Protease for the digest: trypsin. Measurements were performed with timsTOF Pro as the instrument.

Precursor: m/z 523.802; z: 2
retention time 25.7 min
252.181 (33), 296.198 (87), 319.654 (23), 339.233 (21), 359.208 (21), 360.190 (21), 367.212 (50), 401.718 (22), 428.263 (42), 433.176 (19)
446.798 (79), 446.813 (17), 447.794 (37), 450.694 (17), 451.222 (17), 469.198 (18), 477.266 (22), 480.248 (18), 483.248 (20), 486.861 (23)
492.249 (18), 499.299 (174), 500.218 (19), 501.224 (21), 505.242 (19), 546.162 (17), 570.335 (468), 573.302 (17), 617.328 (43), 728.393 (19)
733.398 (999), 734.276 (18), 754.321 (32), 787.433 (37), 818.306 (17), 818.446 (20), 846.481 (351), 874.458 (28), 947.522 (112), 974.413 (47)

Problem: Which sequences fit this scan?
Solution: VTIYAARPGV
Confidence: near certain, 99%

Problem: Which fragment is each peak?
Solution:
733.40  y7
570.34  y6
846.48  y8
499.30  y5
947.52  y9
296.20  b3-H2O
428.26  y4
477.27  b4